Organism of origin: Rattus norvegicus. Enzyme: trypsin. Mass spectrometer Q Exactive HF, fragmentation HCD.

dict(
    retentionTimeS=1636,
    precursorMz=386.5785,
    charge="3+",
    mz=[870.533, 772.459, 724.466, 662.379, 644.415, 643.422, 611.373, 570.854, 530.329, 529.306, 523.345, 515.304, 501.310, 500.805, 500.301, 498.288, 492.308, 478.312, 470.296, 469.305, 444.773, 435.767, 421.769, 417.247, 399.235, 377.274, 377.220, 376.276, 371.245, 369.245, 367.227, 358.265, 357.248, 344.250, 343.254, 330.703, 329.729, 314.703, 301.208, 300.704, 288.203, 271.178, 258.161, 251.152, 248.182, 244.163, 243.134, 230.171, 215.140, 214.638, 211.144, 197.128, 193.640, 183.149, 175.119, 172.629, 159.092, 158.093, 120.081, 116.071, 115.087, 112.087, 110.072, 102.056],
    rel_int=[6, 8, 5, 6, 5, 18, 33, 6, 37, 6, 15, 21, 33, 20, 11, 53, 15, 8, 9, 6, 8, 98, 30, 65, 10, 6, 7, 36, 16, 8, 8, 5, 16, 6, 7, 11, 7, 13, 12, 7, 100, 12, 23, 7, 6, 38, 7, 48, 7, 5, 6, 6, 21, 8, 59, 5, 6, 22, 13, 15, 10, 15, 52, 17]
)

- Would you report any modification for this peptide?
  Reportable modification: yes; a TMT 6/10/11-plex tag on the N-terminus.

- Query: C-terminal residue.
  Arginine, written R.

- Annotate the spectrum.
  {"y1+ +R": 175.119, "y2+ +L": 288.203, "y3+ +E": 417.247, "y4+ +I": 530.329, "y5+ +L": 643.422, "y6+ +E": 772.459, "b1++ +[+229.1629]-R": 193.640, "b2++ +E": 258.161, "b3++ +L": 314.703, "b4++ +I": 371.245, "b5+ +E": 870.533, "b5++": 435.767, "b6++ +L": 492.308, "y1-NH3+": 158.093, "y2-NH3+": 271.178, "y3-H2O+": 399.235, "b2-NH3+": 498.288, "b3-NH3+": 611.373, "b4-NH3+": 724.466, "int. EL-CO": 215.140, "int. EL": 243.134, "int. LIEL": 469.305, "E immonium": 102.056, "R-NH3 immonium": 112.087, "cleaved tag": 230.171}

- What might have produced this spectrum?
  [+229.1629]-RELIELR
ID confidence: 99%